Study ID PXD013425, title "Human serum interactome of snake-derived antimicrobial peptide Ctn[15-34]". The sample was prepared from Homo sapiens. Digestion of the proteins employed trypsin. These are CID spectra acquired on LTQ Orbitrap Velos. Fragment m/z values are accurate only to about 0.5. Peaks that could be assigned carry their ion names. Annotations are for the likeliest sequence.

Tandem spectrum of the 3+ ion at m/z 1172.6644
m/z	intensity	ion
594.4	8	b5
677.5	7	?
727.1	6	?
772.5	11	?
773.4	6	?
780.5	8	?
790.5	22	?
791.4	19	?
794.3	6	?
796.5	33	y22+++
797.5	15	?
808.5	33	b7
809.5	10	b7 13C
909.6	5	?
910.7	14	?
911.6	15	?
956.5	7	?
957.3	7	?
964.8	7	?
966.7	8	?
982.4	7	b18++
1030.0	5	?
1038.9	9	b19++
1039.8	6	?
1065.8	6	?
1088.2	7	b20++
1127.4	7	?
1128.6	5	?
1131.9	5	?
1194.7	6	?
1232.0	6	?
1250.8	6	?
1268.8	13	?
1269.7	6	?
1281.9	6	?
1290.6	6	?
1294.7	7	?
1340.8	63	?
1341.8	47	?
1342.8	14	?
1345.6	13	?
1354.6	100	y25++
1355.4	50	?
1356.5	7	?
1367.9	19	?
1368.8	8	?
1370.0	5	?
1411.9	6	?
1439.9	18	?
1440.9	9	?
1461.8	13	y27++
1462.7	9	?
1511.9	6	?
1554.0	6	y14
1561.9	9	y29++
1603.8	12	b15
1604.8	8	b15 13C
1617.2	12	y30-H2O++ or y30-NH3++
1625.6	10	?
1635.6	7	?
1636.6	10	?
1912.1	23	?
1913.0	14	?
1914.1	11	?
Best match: HQQTVTIPPKSSLSVPYVIVPLKTGLQ(deam)EVEVK
Probability correct: 65%
Runners-up: HQQTVTIPPKSSLSVPYVIVPLKTGLQEVEVK via the M+1 peak, probability 10%